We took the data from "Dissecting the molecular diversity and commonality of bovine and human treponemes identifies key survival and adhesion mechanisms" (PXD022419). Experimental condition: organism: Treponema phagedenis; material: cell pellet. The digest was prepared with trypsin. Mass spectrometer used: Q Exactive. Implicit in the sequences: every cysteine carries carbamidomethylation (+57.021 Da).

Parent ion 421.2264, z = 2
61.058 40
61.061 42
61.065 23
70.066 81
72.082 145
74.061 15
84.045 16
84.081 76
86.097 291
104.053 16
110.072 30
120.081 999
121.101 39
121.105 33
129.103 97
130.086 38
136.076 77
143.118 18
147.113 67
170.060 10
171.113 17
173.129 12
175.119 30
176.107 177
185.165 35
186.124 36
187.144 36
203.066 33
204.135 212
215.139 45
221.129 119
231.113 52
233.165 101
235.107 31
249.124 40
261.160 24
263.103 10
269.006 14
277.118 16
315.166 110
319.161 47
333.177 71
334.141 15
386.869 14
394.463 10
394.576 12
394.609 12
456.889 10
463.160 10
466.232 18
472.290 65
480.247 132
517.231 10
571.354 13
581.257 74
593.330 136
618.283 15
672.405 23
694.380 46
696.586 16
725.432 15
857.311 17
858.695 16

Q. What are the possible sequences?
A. {"FTLFEGK": "high, 99%"}

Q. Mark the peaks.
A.
| m/z | ion |
|---|---|
| 120.081 | imm. F |
| 86.097 | imm. L/I |
| 204.135 | y2 |
| 593.330 | y5 |
| 480.247 | y4 |
| 221.129 | a2 |
| 315.166 | y3-H2O |
| 233.165 | int LF-CO |
| 129.103 | y1-H2O |
| 84.081 | imm. K-NH3 |
| 333.177 | y3 |
| 147.113 | y1 |
| 231.113 | b2-H2O |
| 694.380 | y6 |
| 215.139 | int TL |
| 249.124 | b2 |
| 130.086 | y1-NH3 |
| 187.144 | int TL-CO |
| 186.124 | y2-H2O |
| 261.160 | int LF |
| 84.045 | imm. E-H2O |
| 277.118 | int FE |
| 74.061 | imm. T |
| 334.141 | int FEG |

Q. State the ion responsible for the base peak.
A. m/z: 120.081 | Ion: imm. F | Description: the immonium ion of phenylalanine

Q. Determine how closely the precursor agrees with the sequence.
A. From the calculated m/z, 421.2264, an error of +0.1 ppm follows.